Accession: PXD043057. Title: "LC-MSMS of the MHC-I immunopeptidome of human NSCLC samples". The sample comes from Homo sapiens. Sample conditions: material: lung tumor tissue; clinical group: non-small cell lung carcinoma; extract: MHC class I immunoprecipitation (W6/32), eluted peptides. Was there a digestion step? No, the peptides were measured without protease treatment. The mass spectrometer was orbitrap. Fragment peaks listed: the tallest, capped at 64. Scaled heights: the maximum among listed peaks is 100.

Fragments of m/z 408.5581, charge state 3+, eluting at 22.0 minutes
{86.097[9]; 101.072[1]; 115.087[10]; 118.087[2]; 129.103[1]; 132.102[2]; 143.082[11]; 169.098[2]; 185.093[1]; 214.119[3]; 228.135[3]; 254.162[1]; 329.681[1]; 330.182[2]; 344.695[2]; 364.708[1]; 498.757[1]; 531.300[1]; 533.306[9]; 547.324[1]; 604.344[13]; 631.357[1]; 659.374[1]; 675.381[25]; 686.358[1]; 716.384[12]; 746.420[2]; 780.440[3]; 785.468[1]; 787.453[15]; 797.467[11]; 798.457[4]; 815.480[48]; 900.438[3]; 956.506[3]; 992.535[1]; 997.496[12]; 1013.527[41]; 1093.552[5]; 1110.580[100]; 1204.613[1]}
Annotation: immonium L/I (86.097) | y_1 (132.102) | y_10-NH3 2+ (498.757) | y_6 (686.358) | y_9 (956.506) | y_10 (1013.527) | y_11-NH3 (1093.552) | y_11 (1110.580)
Possible peptides:
1) LPGGGRHSRSSL - almost certain
Chemical formula: C50H86N20O16
Calculated monoisotopic mass: 1222.6531 Da
Share of listed intensity explained: 44%
Source protein: Integral membrane protein DGCR2/IDD (DGCR2, P98153)
Residues: 535-546
Precursor neutral mass: 1222.652 Da
Residues the ladder does not order: G4-R6, H7-S11